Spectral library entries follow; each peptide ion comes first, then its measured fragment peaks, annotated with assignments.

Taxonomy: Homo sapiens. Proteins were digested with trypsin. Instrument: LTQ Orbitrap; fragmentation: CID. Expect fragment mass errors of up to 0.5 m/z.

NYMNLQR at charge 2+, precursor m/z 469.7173
136.1  0.032 [Imm-Y],
146.1  0.030,
175.1  0.046 [y1],
188.1  0.021,
216.1  0.038,
226.2  0.037,
232.2  0.018,
233.2  0.060,
244.2  0.094,
245.2  0.019,
250.2  0.433 [a2],
278.2  0.213 [b2],
295.2  0.019,
298.3  0.027,
303.3  0.089 [y2],
309.2  0.020,
316.2  0.023,
326.4  0.019,
331.3  0.021 [y5(2+)],
343.3  0.076,
365.4  0.020,
375.4  0.043,
391.4  0.026,
392.3  0.037 [b3-NH3],
409.3  0.130 [b3],
410.3  0.022 [b3 iso1],
412.8  0.135 [y6(2+)],
416.4  0.082 [y3],
417.8  0.147,
420.4  0.020,
423.4  0.027,
427.6  0.022,
430.5  0.037,
431.5  0.046,
438.2  0.021,
439.0  0.024,
443.0  0.032,
444.0  0.040,
494.4  0.032,
495.4  0.031,
513.4  0.022 [y4-NH3],
523.2  0.026,
530.3  0.416 [y4],
545.8  0.041,
555.4  0.026,
589.1  0.022,
595.4  0.162,
596.4  0.086,
602.2  0.023,
606.6  0.018,
619.4  0.022 [b5-NH3],
636.4  0.030 [b5],
639.6  0.025,
644.5  0.040 [y5-NH3],
661.5  1.000 [y5],
686.6  0.019,
694.5  0.198,
695.5  0.152,
696.6  0.026,
719.5  0.023,
720.5  0.025,
721.6  0.033,
833.6  0.019,
834.5  0.154
Conf.: confident, 99%